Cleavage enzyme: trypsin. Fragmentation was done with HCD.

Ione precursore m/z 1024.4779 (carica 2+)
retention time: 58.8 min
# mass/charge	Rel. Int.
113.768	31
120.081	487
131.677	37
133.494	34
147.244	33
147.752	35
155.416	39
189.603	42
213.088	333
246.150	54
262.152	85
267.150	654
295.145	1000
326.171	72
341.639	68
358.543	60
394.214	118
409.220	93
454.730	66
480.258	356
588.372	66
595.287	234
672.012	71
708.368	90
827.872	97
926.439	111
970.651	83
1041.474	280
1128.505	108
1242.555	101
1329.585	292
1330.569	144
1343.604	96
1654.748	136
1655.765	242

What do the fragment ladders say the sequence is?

Neutral mass 2046.941 Da (precursor m/z 1024.4779, 2+).

y ladder as read from the C-terminus, with water plus a proton (19.018) as the base:
y2 262.152: +243.134 = a gap (could be D + K, or R + S, in either order)
y3 409.220: +147.068 = F
y4 480.258: +71.038 = A
y5 595.287: +115.029 = D
y6 708.368: +113.081 = L/I
y8 926.439: +218.071 = a gap (could be A + M(+15.99), or M + S, in either order)
y9 1041.474: +115.035 = tentatively D
y10 1128.505: +87.031 = S
y11 1242.555: +114.050 = N
y12 1329.585: +87.030 = S
y ion 1654.748: +325.163 = a gap (residues unknown)
Last y ion to MH+: 393.20 = a gap (residues unknown)

b series | from N-terminus | start H+ (1.007):
b2 295.145: +294.138 = tentatively F + F
b3 394.214: +99.069 = V

Result: <294.138>V<325.163>SNS<115.035><218.071>LDAF<243.134>, incomplete where a mass is shown. I and L are not distinguished.

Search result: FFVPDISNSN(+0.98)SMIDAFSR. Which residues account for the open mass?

Gap 294.138 -> FF (294.137)
Gap 325.163 -> PDI (325.164)
Gap 115.035 -> N(+0.98) (115.027)
Gap 218.071 -> SM (218.073)
Gap 243.134 -> SR (243.133)
Whole peptide: calculated 2046.936 Da, measured 2046.941.

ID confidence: almost certain
Labelled peaks: immonium F 120.081 | int(PD) 213.088 | y2 262.152 | a2 267.150 | b2 295.145 | int(PDI) 326.171 | b3 394.214 | y3 409.220 | y4 480.258 | y5 595.287 | y6 708.368 | y15²⁺ 827.872 | y8 926.439 | y9 1041.474 | y10 1128.505 | y11 1242.555 | y12 1329.585 | y15 1654.748 | y15 13C 1655.765